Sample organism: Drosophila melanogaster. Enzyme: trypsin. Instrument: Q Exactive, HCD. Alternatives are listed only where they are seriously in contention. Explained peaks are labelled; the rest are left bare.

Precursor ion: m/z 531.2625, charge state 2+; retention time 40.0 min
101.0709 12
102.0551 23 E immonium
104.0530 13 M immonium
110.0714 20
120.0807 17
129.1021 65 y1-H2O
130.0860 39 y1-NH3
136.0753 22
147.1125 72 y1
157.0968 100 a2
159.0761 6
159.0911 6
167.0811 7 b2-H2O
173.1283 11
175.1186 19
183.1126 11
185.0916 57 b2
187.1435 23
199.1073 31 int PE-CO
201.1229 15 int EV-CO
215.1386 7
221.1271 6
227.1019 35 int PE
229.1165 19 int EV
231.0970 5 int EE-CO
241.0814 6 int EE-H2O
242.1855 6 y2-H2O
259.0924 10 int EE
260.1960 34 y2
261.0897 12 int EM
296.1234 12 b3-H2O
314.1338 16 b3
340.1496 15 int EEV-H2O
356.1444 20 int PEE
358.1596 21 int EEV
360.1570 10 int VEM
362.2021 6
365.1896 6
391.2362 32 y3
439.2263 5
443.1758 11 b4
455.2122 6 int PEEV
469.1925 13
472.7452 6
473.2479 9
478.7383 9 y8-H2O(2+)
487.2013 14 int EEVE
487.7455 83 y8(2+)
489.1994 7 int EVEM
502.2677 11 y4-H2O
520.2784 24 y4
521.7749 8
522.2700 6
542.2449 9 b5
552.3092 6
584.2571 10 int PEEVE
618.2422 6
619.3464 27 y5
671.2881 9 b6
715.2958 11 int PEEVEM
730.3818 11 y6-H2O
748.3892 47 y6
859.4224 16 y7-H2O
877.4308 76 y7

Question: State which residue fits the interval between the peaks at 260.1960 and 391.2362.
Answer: Subtraction gives 131.0402, which matches the residue mass of methionine (M) (131.0405).

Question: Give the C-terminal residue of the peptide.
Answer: K, lysine.

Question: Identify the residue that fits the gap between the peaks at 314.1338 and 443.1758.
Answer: The residue matching the gap of 129.0420 is glutamate (E), residue mass 129.0426.

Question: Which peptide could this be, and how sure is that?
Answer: SPEEVEMLK - 0.99

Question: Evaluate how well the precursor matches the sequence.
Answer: With a calculated m/z of 531.2628, the error comes to -0.6 ppm.

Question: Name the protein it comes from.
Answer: U4/U6.U5 small nuclear ribonucleoprotein 27 kDa protein (ytr, Q8I7W6), residues 137 to 145.

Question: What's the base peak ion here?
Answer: You are looking at a2 at m/z 157.0968, which corresponds to the first 2 residues (SP), charge 1+, minus CO.

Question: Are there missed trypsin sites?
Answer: None were missed.